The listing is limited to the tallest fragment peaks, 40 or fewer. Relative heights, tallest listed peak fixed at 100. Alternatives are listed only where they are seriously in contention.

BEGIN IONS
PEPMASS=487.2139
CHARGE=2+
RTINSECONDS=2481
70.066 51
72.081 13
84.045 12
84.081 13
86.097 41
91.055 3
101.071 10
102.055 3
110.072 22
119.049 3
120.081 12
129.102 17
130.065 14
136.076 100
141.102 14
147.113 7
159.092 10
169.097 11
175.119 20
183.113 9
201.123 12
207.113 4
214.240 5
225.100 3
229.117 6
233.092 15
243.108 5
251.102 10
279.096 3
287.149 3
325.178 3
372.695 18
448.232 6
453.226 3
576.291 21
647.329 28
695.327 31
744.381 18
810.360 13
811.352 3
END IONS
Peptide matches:
* YDGGQMFR | 0.95
Modified residues: none | Molecular formula: C42H60N12O13S | Calculated mass: 972.4124 Da | Precursor error: +0.9 ppm | Explained intensity: 37% | Backbone bonds with an ion: 4 of 7 | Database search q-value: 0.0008 | Species: Dreissena polymorpha
Labelled peaks:
mz,ion
136.08,Imm-Y
695.33,y(6)
175.12,y(1)
810.36,y(7)
120.08,Imm-F
84.05,Imm-Q-NH3
101.07,Imm-Q
251.10,a(2)
243.11,internal GGQ
453.23,y(3)
279.10,b(2)
Likely interfering peptide: LDPAQC(cam)LR (2+, m/z 486.75): b(2) 229.12, y(3) 448.23, y(4) 576.29, y(5) 647.33, y(6) 744.38

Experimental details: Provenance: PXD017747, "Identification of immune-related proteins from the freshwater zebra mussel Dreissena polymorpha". The sample derives from Dreissena polymorpha. Proteolytic enzyme: trypsin. Which instrument? Q Exactive HF.